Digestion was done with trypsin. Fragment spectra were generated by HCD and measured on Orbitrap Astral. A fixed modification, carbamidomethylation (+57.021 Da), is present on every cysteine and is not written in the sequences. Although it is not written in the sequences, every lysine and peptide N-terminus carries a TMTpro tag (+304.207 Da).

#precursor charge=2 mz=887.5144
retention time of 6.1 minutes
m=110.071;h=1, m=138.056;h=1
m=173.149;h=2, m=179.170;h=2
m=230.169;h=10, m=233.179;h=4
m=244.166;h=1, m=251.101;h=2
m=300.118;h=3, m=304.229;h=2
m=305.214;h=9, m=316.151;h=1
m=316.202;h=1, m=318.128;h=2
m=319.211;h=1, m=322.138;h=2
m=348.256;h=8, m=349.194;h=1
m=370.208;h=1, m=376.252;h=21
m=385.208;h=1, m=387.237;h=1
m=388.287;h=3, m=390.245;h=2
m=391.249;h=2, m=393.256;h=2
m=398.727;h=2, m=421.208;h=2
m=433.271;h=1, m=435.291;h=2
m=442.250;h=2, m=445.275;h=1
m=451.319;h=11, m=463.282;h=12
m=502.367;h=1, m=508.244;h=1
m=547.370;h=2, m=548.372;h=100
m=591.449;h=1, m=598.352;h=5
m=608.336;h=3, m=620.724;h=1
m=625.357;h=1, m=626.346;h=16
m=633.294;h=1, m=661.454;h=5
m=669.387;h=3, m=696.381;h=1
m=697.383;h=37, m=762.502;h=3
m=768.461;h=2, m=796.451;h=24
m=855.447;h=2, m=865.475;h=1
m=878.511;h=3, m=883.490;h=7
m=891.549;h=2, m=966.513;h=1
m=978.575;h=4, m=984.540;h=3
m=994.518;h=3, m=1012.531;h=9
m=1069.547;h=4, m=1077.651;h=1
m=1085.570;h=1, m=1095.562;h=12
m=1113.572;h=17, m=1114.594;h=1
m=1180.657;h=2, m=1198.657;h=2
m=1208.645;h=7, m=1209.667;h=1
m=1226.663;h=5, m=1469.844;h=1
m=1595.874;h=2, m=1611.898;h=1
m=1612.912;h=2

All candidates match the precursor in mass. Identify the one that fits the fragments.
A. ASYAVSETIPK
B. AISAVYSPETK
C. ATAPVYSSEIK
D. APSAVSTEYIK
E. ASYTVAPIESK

Candidate A. Tally of matched b and y ions: 16 for A, 3 for B, 2 for C, 2 for D and 4 for E.

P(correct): 99%
Matched peaks: y1 = 451.319, y2 = 548.372, y3 = 661.454, y4 = 762.502, y5 = 891.549, y6 = 978.575, y7 = 1077.651, b1 = 376.252, b2 = 463.282, b3 = 626.346, b4 = 697.383, b5 = 796.451, b6 = 883.490, b7 = 1012.531, b8 = 1113.572, b9 = 1226.663, b2-H2O = 445.275, b3-H2O = 608.336, b6-H2O = 865.475, b7-H2O = 994.518, b8-H2O = 1095.562, b9-H2O = 1208.645, a1 = 348.256, a2 = 435.291, a3 = 598.352, a4 = 669.387, a5 = 768.461, a9 = 1198.657, precursor-H2O^2 = 878.511, SY internal = 251.101, SET-H2O internal = 300.118, VSE internal = 316.151, SET internal = 318.128, SYA internal = 322.138, SYAV internal = 421.208, whole tag = 305.214